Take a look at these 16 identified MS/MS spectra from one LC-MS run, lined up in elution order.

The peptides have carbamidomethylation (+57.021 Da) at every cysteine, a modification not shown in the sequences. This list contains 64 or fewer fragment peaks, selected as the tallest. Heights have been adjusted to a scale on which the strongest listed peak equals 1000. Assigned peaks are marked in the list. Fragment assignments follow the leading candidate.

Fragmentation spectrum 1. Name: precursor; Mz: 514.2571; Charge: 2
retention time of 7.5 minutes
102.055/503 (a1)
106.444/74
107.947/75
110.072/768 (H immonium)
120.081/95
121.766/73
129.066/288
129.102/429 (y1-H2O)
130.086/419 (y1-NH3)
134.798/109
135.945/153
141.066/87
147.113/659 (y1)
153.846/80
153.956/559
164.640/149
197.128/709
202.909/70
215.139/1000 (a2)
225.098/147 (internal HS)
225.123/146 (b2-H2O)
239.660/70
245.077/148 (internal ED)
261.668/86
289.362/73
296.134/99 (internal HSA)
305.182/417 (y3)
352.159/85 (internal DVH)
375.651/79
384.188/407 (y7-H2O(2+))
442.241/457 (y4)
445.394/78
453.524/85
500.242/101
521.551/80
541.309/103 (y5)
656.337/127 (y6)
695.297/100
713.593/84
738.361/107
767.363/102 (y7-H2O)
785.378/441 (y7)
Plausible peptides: {"ELEDVHSAK": "firm, 99%"}
Chemical formula: C43H70N12O17 | Precursor error: +1.4 ppm | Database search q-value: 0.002 | Taxon: Mus musculus

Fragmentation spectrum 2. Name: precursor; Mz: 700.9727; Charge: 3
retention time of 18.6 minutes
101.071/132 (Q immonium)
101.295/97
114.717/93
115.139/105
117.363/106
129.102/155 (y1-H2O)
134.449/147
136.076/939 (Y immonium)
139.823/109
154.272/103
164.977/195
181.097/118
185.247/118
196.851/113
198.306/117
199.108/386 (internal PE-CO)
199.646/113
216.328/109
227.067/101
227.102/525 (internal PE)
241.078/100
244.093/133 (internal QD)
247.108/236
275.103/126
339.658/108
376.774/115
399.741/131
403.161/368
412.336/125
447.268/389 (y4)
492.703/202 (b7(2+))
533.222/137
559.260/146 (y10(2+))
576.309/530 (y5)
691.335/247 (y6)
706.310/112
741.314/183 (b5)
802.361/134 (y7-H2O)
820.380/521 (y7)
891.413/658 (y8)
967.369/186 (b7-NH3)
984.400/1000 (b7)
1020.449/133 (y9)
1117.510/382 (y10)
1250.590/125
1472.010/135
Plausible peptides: {"YCRFNQDPEAEDEGRSK": "firm, 99%"}
Chemical formula: C86H129N27O33S | Precursor error: -0.2 ppm | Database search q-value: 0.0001 | Taxon: Mus musculus

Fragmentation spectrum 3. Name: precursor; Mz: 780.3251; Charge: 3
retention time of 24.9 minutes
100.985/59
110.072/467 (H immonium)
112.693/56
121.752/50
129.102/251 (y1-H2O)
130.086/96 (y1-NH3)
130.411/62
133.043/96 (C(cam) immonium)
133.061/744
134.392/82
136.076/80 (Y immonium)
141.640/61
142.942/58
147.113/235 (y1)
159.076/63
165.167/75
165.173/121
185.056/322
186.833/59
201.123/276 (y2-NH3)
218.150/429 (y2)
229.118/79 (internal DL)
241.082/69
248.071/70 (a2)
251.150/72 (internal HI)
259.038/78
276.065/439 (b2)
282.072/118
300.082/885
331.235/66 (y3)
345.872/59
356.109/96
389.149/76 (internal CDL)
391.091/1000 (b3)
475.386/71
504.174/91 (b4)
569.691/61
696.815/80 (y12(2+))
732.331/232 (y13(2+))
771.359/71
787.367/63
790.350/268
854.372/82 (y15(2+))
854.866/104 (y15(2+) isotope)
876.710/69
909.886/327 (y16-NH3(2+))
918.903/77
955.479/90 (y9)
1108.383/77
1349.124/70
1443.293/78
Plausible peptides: {"DCDLQEDACYNCGRGGHIAK": "firm, 99%"}
Chemical formula: C92H143N31O35S3 | Precursor error: +0.4 ppm | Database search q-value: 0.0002

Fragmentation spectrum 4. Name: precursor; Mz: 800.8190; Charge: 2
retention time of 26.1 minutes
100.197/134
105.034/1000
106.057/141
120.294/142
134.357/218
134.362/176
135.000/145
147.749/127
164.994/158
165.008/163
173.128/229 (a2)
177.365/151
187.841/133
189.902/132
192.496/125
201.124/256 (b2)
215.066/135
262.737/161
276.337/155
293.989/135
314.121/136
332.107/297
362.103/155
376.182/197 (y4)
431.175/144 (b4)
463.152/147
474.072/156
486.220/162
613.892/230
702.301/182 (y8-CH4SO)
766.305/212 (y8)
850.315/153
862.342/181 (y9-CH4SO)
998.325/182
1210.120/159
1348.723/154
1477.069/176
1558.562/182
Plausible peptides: {"VTDDMLCAGDM(+15.99)DGGK": "good, 85%", "another sequence or form": "speculative, 15%"}
Chemical formula: C61H101N17O27S3 | Precursor error: +1.2 ppm | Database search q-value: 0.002

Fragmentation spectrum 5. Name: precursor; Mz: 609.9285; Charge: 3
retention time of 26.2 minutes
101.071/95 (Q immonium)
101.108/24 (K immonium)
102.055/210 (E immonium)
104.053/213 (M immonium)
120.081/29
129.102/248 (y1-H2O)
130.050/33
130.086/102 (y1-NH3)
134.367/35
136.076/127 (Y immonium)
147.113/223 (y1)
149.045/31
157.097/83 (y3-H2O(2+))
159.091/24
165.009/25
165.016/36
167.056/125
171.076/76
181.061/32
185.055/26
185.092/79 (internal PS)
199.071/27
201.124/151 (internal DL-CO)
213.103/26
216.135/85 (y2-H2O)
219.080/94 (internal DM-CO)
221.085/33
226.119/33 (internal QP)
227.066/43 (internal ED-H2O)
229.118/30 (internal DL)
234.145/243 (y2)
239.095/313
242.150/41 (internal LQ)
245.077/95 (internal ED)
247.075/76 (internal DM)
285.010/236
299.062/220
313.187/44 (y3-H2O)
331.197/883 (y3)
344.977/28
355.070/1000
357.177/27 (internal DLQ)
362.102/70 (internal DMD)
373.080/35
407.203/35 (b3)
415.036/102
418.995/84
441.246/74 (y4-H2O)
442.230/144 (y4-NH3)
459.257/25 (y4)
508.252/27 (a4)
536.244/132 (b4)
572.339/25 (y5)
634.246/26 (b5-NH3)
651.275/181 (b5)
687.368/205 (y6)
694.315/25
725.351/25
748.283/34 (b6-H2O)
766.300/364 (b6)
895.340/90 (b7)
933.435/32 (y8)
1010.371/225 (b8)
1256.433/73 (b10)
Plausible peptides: {"RSYEDDEDMDLQPSK": "firm, 99%"}
Chemical formula: C74H114N20O32S | Precursor error: +0.4 ppm | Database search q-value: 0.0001 | Taxon: Mus musculus

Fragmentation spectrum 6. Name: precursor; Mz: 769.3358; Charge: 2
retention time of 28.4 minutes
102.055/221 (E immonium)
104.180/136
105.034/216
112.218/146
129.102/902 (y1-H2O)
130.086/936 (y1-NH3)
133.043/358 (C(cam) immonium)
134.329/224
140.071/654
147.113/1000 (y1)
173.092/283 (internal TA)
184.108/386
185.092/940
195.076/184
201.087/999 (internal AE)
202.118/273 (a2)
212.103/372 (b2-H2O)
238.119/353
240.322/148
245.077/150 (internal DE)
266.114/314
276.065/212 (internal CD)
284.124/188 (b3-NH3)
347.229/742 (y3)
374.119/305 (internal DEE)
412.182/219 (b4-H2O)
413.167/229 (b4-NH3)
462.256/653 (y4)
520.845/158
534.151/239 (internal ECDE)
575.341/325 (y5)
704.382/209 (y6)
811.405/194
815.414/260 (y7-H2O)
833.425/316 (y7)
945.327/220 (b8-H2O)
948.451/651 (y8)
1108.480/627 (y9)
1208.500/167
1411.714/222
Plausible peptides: {"QTAECDEEIDSLK": "firm, 99%"}
Chemical formula: C61H100N16O28S | Precursor error: -2.8 ppm | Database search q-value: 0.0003 | Taxon: Mus musculus

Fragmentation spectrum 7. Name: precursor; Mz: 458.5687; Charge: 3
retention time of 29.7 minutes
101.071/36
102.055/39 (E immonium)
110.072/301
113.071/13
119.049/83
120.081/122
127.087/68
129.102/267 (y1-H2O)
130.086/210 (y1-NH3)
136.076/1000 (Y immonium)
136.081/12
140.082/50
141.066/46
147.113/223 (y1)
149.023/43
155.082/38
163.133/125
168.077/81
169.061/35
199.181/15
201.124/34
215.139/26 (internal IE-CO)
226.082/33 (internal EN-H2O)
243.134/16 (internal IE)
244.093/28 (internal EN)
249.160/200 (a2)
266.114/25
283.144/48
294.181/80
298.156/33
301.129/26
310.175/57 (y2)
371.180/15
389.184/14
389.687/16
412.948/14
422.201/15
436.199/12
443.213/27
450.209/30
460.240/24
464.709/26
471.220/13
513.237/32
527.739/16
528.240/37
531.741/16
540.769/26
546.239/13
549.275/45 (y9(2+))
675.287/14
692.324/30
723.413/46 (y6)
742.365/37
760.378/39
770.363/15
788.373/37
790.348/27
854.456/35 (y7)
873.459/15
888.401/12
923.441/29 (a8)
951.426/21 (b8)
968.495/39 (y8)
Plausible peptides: {"YIENMSRGIYK": "firm, 99%"}
Chemical formula: C61H96N16O18S | Precursor error: +2.4 ppm | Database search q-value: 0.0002 | Taxon: Mus musculus

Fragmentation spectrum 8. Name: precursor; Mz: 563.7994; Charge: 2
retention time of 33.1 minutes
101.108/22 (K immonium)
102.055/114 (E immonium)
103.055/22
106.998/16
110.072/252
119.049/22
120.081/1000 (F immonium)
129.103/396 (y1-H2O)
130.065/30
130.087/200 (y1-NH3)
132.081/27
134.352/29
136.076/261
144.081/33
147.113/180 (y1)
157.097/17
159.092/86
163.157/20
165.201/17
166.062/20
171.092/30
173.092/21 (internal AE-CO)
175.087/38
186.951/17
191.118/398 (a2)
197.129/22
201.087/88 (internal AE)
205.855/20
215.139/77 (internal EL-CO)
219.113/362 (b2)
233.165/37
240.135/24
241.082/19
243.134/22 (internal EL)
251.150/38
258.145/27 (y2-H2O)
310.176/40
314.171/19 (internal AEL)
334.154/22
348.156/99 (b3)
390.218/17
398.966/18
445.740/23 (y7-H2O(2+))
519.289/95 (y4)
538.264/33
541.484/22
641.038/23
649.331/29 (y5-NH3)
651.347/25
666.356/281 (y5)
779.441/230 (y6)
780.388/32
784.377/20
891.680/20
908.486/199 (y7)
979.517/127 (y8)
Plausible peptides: {"FAELFSREK": "firm, 99%"}
Chemical formula: C52H79N13O15 | Precursor error: +2.1 ppm | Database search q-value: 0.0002 | Taxon: Mus musculus

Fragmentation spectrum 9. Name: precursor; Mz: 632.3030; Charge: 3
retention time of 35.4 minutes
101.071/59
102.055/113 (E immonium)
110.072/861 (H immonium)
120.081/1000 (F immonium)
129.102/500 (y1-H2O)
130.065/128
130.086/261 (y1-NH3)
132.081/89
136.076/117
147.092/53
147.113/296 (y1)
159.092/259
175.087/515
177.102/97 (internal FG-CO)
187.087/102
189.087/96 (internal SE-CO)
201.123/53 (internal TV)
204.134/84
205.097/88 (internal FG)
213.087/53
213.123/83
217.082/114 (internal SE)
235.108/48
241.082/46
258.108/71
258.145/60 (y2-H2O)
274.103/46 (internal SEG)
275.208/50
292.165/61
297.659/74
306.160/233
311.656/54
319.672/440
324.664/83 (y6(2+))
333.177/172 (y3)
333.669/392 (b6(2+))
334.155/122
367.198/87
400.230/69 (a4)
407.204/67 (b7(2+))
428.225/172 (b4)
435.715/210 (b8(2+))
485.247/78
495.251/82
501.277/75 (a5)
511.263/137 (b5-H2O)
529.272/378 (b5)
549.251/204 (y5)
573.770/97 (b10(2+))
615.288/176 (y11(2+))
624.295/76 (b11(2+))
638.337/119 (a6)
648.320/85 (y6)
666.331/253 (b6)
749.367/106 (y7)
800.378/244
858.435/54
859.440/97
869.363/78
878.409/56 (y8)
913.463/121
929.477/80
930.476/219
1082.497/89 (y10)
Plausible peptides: {"RAAETHFGFETVSEGEK": "firm, 99%"}
Chemical formula: C82H123N23O29 | Precursor error: +0.8 ppm | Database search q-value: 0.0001

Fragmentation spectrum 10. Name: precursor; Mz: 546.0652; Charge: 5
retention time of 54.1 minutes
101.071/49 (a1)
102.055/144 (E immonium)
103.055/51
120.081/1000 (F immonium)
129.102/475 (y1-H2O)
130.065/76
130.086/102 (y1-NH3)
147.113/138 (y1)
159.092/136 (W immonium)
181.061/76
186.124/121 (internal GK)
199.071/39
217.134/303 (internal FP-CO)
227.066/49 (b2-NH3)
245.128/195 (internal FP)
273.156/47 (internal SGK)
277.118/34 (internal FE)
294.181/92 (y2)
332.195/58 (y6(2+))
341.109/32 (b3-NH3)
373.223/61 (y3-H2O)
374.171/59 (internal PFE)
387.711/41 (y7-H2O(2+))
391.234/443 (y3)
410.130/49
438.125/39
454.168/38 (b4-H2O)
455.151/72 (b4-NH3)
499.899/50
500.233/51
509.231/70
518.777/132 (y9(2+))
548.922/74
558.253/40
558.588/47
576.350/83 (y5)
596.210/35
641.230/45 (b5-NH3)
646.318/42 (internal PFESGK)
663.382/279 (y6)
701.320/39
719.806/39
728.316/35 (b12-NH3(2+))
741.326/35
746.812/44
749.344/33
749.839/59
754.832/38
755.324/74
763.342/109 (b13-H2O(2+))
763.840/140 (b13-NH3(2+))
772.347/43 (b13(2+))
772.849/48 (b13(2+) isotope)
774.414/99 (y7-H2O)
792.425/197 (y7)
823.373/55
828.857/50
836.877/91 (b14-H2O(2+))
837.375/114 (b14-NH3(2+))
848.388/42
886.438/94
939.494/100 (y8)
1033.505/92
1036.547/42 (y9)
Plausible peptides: {"QDNNWGKEERQSAFPFESGKPFK": "good, 90%"}
Chemical formula: C122H176N34O38 | Precursor error: +0.4 ppm | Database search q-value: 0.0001 | Taxon: Mus musculus

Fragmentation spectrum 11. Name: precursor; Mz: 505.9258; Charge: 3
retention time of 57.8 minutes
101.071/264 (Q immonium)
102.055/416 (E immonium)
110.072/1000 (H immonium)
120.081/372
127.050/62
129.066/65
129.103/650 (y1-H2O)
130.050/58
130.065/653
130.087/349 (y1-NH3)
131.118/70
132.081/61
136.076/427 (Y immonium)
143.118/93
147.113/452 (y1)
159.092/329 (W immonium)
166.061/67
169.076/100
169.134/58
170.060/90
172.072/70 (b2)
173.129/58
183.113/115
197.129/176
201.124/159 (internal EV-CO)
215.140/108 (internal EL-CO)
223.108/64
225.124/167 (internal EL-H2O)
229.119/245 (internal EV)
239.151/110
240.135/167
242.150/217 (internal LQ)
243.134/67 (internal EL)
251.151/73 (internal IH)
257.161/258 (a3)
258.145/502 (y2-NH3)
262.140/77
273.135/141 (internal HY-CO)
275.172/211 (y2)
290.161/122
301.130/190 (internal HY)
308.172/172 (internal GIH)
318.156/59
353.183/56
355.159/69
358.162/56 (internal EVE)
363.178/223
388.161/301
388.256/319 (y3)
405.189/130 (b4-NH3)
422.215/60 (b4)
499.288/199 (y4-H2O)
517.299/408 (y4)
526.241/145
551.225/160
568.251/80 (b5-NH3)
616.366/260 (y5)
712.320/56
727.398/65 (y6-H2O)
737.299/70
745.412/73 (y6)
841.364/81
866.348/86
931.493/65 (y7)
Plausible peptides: {"NGIHYWEVELQK": "firm, 99%"}
Chemical formula: C70H102N18O20 | Precursor error: +2.5 ppm | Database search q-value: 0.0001 | Taxon: Mus musculus

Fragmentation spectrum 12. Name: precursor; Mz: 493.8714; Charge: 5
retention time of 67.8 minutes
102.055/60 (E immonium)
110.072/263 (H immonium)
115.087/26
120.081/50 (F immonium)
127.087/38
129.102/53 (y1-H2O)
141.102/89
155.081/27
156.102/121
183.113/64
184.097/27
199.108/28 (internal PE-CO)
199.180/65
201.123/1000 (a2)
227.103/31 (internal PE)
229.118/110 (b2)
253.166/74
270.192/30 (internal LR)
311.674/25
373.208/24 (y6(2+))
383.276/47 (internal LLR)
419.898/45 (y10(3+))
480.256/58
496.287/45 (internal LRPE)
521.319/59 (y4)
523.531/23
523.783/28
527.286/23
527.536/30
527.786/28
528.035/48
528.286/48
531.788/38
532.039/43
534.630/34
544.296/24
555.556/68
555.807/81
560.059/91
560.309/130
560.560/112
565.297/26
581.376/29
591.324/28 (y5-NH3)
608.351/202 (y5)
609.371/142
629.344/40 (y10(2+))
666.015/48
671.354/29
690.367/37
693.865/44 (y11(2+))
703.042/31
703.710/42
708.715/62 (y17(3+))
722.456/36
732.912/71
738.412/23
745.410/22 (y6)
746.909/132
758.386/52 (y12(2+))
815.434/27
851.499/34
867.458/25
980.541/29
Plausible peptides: {"DILLRPELEELRNEHSARFK": "good, 90%"}
Chemical formula: C108H177N33O33 | Precursor error: +0.8 ppm | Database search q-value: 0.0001 | Taxon: Mus musculus

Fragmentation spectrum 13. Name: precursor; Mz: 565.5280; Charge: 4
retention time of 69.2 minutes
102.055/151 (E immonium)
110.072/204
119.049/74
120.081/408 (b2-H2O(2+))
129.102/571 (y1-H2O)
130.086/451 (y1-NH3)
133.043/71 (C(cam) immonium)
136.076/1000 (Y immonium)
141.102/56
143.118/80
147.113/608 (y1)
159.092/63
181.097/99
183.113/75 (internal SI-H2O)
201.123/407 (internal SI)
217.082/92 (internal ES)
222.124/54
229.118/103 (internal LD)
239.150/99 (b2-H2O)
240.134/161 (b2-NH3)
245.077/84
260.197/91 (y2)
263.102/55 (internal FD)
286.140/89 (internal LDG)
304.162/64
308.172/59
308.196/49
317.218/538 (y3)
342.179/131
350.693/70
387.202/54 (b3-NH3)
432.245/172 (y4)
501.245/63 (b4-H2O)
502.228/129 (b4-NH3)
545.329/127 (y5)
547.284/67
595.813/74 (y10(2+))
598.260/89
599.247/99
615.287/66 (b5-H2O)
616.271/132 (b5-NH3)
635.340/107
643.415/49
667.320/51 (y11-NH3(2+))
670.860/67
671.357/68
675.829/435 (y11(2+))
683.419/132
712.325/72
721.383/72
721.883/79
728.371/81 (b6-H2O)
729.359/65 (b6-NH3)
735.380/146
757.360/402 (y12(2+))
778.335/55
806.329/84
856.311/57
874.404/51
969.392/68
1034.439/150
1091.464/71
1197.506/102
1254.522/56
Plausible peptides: {"QKFDNLYCCRESILDGLK": "good, 90%"}
Chemical formula: C97H155N27O31S2 | Precursor error: +0.2 ppm | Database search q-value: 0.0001

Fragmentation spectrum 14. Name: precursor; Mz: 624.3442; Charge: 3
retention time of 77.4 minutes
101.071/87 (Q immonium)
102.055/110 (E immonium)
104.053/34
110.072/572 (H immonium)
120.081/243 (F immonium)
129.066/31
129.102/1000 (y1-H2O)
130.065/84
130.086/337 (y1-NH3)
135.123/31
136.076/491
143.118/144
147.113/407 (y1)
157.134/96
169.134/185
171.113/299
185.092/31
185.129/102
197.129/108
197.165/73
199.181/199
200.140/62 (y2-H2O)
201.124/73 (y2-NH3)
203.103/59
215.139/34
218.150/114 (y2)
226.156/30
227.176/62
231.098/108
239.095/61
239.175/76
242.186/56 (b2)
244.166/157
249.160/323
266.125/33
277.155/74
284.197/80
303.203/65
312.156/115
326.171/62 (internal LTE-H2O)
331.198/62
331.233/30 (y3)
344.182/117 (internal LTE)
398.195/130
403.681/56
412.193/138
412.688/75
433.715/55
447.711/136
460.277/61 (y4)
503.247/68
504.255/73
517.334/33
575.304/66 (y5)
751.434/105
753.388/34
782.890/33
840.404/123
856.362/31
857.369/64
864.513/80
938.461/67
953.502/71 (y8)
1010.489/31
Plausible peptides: {"KLTELFSVHQIDELAK": "good, 90%"}
Chemical formula: C85H139N21O26 | Precursor error: -4.9 ppm | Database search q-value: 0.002 | Taxon: Mus musculus
Likely co-fragmented peptide: NGQTREHALLAYTLGVK [z=3] - 303.20 is y3; 517.33 is y5; 751.43 is y7; 864.51 is y8

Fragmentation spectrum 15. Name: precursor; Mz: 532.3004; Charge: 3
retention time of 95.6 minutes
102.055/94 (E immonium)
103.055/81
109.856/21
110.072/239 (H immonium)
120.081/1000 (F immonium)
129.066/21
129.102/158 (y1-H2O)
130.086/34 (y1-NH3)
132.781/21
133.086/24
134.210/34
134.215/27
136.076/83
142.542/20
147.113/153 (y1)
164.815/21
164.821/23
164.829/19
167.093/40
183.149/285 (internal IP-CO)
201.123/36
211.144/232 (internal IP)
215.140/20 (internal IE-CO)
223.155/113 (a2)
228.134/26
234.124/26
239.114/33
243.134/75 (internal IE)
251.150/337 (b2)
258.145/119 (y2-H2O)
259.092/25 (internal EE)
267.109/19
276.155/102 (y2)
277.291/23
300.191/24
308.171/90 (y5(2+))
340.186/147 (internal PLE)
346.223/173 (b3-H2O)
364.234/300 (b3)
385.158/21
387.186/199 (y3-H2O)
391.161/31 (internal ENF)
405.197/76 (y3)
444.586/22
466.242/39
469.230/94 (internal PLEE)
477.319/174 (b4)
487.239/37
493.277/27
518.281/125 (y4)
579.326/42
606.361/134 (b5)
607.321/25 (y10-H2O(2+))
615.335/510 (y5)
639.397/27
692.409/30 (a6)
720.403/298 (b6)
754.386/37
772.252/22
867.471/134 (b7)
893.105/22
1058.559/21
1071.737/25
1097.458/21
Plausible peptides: {"HLIIENFIPLEEK": "firm, 99%"}
Chemical formula: C75H119N17O21 | Precursor error: +1.7 ppm | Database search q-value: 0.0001 | Taxon: Mus musculus

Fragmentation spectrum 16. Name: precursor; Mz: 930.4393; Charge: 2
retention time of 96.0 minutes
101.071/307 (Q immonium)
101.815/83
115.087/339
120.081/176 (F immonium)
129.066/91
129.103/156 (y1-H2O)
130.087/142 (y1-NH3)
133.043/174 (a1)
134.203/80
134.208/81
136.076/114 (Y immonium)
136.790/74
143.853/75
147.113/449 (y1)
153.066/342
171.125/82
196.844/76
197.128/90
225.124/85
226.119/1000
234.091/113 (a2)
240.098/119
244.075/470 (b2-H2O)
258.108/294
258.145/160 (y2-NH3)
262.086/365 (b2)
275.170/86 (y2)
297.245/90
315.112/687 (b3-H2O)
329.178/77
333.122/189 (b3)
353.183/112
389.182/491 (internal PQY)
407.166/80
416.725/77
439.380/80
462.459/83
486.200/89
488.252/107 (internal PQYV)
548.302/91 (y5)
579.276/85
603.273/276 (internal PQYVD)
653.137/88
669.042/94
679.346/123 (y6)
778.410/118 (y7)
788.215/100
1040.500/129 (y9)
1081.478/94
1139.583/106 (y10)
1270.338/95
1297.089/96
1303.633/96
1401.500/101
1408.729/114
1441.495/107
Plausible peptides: {"CTAPQYVDFVMSSVQK": "firm, 99%"}
Chemical formula: C81H126N20O26S2 | Precursor error: +2.5 ppm | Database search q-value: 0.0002 | Taxon: Mus musculus

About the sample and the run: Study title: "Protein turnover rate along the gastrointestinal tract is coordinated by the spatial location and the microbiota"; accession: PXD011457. The biological material was derived from Mus musculus. The study measures protein turnover and expression of intestinal epithelial cell proteins in mice by in vivo stable isotope labelling over time. Five intestinal segments are compared, and germ-free mice are compared with conventionally raised mice. Sample conditions: fraction: SAX fraction pH 3. Protease: trypsin. Fragmentation method: HCD.